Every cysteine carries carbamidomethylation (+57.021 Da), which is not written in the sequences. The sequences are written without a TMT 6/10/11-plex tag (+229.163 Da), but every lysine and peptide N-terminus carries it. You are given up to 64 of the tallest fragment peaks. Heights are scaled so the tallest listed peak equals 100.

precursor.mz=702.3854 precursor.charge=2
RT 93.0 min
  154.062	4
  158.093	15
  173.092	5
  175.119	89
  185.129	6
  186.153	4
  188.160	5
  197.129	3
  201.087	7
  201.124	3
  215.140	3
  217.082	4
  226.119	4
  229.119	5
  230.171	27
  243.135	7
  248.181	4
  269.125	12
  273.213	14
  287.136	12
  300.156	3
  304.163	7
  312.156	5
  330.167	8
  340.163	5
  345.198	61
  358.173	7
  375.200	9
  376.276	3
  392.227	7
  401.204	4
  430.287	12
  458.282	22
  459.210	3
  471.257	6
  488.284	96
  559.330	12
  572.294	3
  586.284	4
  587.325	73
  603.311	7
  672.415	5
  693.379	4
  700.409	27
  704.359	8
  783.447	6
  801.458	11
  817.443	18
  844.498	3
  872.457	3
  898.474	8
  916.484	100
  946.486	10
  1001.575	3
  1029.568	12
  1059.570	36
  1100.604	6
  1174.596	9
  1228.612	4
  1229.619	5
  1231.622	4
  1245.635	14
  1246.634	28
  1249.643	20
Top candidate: DLELTDLAER, 99%
PTMs: only the fixed ones | Elemental formula: C57[13C]4H103N14[15N]O22 | Calculated monoisotopic mass: 1402.7507 Da | Mass error: +4.0 ppm | Intensity explained: 83% | Cleavages seen: 9 of 9 | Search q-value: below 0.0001 | Organism: Mus musculus | Precursor neutral mass: 1402.756 Da | Residues whose order the peaks leave open: none
Peak annotations: y(1)+ at 175.119; y(2)+ at 304.163; y(3)+ at 375.200; y(4)+ at 488.284; y(5)+ at 603.311; y(6)+ at 704.359; y(7)+ at 817.443; y(8)+ at 946.486; y(9)+ at 1059.570; b(1)+ at 345.198; b(2)+ at 458.282; b(3)+ at 587.325; b(4)+ at 700.409; b(5)+ at 801.458; b(6)+ at 916.484; b(7)+ at 1029.568; b(8)+ at 1100.604; y(1)-NH3+ at 158.093; y(2)-NH3+ at 287.136; y(3)-NH3+ at 358.173; y(4)-NH3+ at 471.257; y(5)-NH3+ at 586.284; b(5)-H2O+ at 783.447; b(6)-H2O+ at 898.474; a(2)+ at 430.287; a(3)+ at 559.330; a(4)+ at 672.415; a(7)+ at 1001.575; parent-H2O++ at 693.379; int AE-CO at 173.092; int LA at 185.129; int LT-H2O at 197.129; int AE at 201.087; int DL-CO at 201.124; int LT at 215.140; int TD at 217.082; int DL at 229.119; int LE at 243.135; int DLA at 300.156; int LTD-H2O at 312.156; int LTD at 330.167; int TDLA at 401.204; int ELTD at 459.210; tag ion at 230.171

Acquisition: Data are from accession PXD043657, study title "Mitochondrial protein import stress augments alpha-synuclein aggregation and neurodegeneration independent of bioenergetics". The material is from Mus musculus. Sample details: material: spinal cord, Triton X-100 insoluble fraction; extract: 0.5% Triton X-100 insoluble fraction. Proteolysis was carried out with trypsin. Spectra were acquired on Orbitrap Fusion Lumos.